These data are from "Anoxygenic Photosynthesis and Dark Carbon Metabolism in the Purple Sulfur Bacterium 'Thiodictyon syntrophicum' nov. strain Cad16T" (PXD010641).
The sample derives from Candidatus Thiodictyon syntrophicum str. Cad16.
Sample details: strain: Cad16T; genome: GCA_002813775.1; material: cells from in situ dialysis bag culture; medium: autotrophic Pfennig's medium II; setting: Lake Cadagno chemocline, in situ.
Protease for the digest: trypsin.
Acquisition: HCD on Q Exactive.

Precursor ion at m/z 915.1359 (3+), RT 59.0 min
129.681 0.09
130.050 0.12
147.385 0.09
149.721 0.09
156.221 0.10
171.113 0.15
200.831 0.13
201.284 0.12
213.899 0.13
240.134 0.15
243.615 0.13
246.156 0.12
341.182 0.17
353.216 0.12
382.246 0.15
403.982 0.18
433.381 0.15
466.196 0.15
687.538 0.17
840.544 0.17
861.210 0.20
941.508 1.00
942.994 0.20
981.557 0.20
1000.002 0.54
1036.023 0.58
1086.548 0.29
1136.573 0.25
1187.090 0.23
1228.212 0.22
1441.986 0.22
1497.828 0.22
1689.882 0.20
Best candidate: LGVTTTTADAEGEVVETKPVVGVDEAR (probable, 90%)
Modified residues: none
Elemental formula: C116H195N31O45
Precursor error: -2.4 ppm
Protein: tRNA pseudouridine synthase B (truB, A0A2K8UGJ8)
Location: 83-109
Assigned peaks:
| m/z | ion |
|---|---|
| 246.16 | y2 |
| 941.51 | y9 |
| 1497.83 | y14 |
| 1136.57 | y22(2+) |
| 1187.09 | y23(2+) |
| 171.11 | b2 |
| 353.22 | b4-H2O |